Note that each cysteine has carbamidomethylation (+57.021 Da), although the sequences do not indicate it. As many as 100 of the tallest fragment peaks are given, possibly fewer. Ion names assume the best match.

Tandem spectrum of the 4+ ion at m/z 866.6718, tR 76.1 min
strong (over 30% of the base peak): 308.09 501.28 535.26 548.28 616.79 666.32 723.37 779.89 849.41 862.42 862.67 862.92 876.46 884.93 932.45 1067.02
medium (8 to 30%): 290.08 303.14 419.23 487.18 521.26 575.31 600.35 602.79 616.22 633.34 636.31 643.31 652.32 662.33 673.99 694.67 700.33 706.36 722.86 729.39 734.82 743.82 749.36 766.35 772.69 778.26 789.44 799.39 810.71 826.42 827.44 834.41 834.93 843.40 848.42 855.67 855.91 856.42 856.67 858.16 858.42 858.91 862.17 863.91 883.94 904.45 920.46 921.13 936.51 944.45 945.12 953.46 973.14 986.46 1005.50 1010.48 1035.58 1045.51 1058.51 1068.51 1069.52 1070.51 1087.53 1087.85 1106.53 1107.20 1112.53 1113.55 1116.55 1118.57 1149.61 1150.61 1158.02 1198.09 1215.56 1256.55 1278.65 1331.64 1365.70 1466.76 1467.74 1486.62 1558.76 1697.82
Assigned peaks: 633.34 -> y6, 789.44 -> y7 +R, 936.51 -> y8 +F, 1035.58 -> y9 +V, 1149.61 -> y10 +N, 575.31 -> y10 2+, 1278.65 -> y11 +E, 1365.70 -> y12 +S, 1466.76 -> y13 +T, 1697.82 -> y15 +CA, 849.41 -> y15 2+, 884.93 -> y16 2+ +A, 953.46 -> y17 2+ +H, 1010.48 -> y18 2+ +N, 673.99 -> y18 3+, 1067.02 -> y19 2+ +I, 1116.55 -> y20 2+ +V, 1198.09 -> y21 2+ +Y, 548.28 -> b4, 706.36 -> b6 +GT, 932.45 -> b8 +PE, 1069.52 -> b9 +H, 535.26 -> b9 2+, 616.79 -> b10 2+ +Y, 1331.64 -> b11 +V, 666.32 -> b11 2+, 722.86 -> b12 2+ +I, 1558.76 -> b13 +N, 779.89 -> b13 2+, 848.42 -> b14 2+ +H, 883.94 -> b15 2+ +A, 700.33 -> b18 3+ +CAT, 1158.02 -> b20 2+ +SE, 843.40 -> b22 3+ +NV, 944.45 -> b24 3+ +FR, 1087.53 -> b28 3+, 1106.53 -> b29 3+ +G, 1058.51 -> y19-NH3 2+, 303.14 -> b2-NH3, 1215.56 -> b10-NH3, 904.45 -> a8, 862.17 -> p-H2O 4+, 862.42 -> p-NH3 4+, 723.37 -> b12 2+ isotope, 862.67 -> p-NH3 4+ isotope, 862.92 -> p-NH3 4+ 2nd isotope, 1150.61 -> y10 isotope
ID: YRLDGTPEHYVINHACATSENVFRPFGQGK, almost certain, 99%
Formula: C153H227N45O46S; Theoretical neutral mass: 3462.6528 Da; Intensity explained: 62%; Backbone bonds with an ion: 20 of 29; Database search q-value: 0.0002; Observed mass: 3462.658 Da

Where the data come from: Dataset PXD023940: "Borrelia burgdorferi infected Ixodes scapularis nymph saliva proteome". The digestion used trypsin. The experiment used Q Exactive as its mass spectrometer.